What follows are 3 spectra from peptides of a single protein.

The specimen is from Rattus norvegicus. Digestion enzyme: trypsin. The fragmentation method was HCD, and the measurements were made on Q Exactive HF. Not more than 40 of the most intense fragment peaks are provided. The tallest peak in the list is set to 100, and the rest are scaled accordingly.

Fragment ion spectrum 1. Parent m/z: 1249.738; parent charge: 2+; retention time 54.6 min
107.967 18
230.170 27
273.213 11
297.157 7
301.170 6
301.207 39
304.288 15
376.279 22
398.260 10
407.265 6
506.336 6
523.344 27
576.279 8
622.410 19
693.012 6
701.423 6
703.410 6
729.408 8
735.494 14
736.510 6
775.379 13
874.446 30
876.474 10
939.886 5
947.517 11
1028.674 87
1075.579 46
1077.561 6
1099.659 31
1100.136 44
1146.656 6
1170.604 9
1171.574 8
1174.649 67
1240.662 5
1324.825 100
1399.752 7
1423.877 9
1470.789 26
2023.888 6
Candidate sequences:
1. [TMT6plex]-APPSFFAQVPQAPPVLVFK[TMT6plex]	0.99
Explained peaks:
107.967 18 none
230.170 27 whole tag
273.213 11 a1
297.157 7 internal PQA
301.170 6 none
301.207 39 b1
304.288 15 none
376.279 22 y1
398.260 10 b2
407.265 6 internal PPVL
506.336 6 internal PPVLV
523.344 27 y2
576.279 8 internal PPSFF
622.410 19 y3
693.012 6 none
701.423 6 none
703.410 6 none
729.408 8 b5
735.494 14 y4
736.510 6 none
775.379 13 none
874.446 30 none
876.474 10 b6
939.886 5 none
947.517 11 b7
1028.674 87 y7
1075.579 46 b8
1077.561 6 none
1099.659 31 none
1100.136 44 none
1146.656 6 a9
1170.604 9 none
1171.574 8 none
1174.649 67 b9
1240.662 5 none
1324.825 100 y10
1399.752 7 b11
1423.877 9 y11
1470.789 26 b12
2023.888 6 none

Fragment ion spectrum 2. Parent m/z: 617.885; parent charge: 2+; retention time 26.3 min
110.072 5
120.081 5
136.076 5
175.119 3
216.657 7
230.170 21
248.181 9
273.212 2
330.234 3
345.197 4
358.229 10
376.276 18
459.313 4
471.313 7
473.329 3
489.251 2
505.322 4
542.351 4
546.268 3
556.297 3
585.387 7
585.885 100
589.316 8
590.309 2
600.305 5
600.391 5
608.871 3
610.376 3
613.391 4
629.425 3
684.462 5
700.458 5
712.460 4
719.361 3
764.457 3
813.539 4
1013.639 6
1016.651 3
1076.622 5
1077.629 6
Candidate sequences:
1. [TMT6plex]-QIAAVM[Oxidation]K[TMT6plex]	0.99
Explained peaks:
110.072 5 none
120.081 5 none
136.076 5 none
175.119 3 none
216.657 7 none
230.170 21 whole tag
248.181 9 none
273.212 2 none
330.234 3 a1
345.197 4 none
358.229 10 b1
376.276 18 y1
459.313 4 y2-CH4SO
471.313 7 b2
473.329 3 none
489.251 2 none
505.322 4 none
542.351 4 b3
546.268 3 none
556.297 3 none
585.387 7 none
585.885 100 precursor-CH4SO^2
589.316 8 none
590.309 2 none
600.305 5 none
600.391 5 none
608.871 3 none
610.376 3 none
613.391 4 b4
629.425 3 none
684.462 5 a5
700.458 5 y5-CH4SO
712.460 4 b5
719.361 3 none
764.457 3 y5
813.539 4 y6-CH4SO
1013.639 6 none
1016.651 3 none
1076.622 5 none
1077.629 6 none

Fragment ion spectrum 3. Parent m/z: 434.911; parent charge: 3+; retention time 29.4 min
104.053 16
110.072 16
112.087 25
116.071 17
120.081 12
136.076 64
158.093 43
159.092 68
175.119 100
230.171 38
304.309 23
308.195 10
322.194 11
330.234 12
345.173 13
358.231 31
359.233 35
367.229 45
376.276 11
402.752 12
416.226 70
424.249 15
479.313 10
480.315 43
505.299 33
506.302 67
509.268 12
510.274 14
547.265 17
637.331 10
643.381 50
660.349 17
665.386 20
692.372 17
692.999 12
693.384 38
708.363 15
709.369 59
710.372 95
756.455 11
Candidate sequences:
1. [TMT6plex]-HIYLMPSGR	0.99
Explained peaks:
104.053 16 immonium M
110.072 16 immonium H
112.087 25 immonium R-NH3
116.071 17 none
120.081 12 none
136.076 64 immonium Y
158.093 43 y1-NH3
159.092 68 none
175.119 100 y1
230.171 38 whole tag
304.309 23 none
308.195 10 none
322.194 11 b3^2
330.234 12 none
345.173 13 none
358.231 31 none
359.233 35 none
367.229 45 b1
376.276 11 none
402.752 12 none
416.226 70 y4
424.249 15 none
479.313 10 none
480.315 43 b2
505.299 33 none
506.302 67 none
509.268 12 none
510.274 14 none
547.265 17 y5
637.331 10 none
643.381 50 b3
660.349 17 y6
665.386 20 none
692.372 17 none
692.999 12 none
693.384 38 none
708.363 15 none
709.369 59 none
710.372 95 none
756.455 11 b4

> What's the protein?
Aspartate aminotransferase, cytoplasmic (Got1, P13221).

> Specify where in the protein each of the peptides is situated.
APPSFFAQVPQAPPVLVFK (2-20), QIAAVMK (208-214), HIYLMPSGR (379-387).

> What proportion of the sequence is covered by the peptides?
In residues: 35 of 413, or 8%.